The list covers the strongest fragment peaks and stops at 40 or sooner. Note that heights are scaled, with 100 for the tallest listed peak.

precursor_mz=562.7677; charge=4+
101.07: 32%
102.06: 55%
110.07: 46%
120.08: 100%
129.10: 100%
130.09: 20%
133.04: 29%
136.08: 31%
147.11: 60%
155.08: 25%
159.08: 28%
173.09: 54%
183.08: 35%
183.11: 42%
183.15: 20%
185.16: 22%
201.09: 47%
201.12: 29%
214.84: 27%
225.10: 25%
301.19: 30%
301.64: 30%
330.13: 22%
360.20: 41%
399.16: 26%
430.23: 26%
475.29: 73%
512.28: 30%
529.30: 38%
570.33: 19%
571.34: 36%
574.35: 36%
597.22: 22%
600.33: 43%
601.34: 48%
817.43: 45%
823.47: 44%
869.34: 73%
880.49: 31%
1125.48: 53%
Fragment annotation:
m/z 129.10: y1-H2O
m/z 869.34: b9
m/z 147.11: y1
m/z 102.06: imm E
m/z 110.07: imm H
m/z 823.47: y7
m/z 101.07: imm Q
m/z 880.49: y8
m/z 512.28: y4
m/z 225.10: b2
m/z 597.22: b6
m/z 330.13: internal AEE
m/z 130.09: y1-NH3
Top hit: SHGGEESGQVAEEAGPTIHIDK
P(correct): 90%
Alternatives: n/a
Molecular formula: C93H146N28O37 | Calculated mass: 2247.0404 Da | Error: +0.6 ppm | Share of listed intensity explained: 35% | Residues the ladder does not order: S1-H2, G3-E6, S7-Q9, V10-A14, P16-I18, H19-D21

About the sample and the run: Biological source: Xenopus laevis. The sample: material: calvaria bone (frontoparietal); time: stage NF60 (metamorphic tadpole). enzyme=trypsin. Analysis was carried out on Q Exactive HF-X. Note that fragments of known charge are reported as if singly charged.